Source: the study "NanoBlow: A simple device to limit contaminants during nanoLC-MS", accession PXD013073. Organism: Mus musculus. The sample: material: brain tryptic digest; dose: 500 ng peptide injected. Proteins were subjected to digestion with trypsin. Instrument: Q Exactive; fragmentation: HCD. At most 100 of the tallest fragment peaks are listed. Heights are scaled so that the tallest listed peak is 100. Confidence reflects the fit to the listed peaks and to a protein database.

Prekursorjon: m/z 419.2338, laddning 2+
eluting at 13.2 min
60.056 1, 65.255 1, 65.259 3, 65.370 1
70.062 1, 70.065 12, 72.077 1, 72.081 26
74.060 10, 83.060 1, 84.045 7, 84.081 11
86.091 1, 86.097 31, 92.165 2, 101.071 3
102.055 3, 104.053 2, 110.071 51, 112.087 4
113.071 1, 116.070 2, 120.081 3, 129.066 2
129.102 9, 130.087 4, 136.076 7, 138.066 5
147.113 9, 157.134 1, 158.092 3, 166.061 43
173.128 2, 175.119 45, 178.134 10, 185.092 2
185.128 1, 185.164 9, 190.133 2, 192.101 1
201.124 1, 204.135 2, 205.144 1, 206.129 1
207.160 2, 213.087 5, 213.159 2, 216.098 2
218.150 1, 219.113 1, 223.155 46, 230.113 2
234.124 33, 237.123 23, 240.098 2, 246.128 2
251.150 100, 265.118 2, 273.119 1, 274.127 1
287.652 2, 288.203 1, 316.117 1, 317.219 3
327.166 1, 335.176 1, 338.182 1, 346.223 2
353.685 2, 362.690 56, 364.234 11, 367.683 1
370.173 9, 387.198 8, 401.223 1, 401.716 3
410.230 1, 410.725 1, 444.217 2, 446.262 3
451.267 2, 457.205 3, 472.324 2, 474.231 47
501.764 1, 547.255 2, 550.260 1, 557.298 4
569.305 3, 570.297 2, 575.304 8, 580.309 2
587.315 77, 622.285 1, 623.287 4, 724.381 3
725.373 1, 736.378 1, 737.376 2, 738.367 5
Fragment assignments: 175.119 y1+ +R | 387.198 y3+ +PD | 474.231 y4+ +S | 587.315 y5+ +I | 362.690 y6++ +H | 251.150 b2+ +LH | 364.234 b3+ +I | 451.267 b4+ +S | 158.092 y1-NH3+ | 273.119 y2-NH3+ | 370.173 y3-NH3+ | 457.205 y4-NH3+ | 569.305 y5-H2O+ | 353.685 y6-H2O++ | 346.223 b3-H2O+ | 223.155 a2+ | 410.230 precursor-H2O++ | 173.128 int IS-CO | 185.092 int SP | 201.124 int IS | 213.087 int PD | 338.182 int HIS | 70.065 immonium P | 86.097 immonium L/I | 110.071 immonium H | 112.087 immonium R-NH3
Rank 1: LHISPDR
Match confidence: very strong, 99%
Molecular formula: C36H60N12O11
Monoisotopic mass: 836.4505 Da
Precursor error: +3.1 ppm
Matched intensity: 62%
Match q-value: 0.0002
Protein: Macrophage migration inhibitory factor (Mif, P34884)
Protein positions: 88-94
Observed mass: 836.453 Da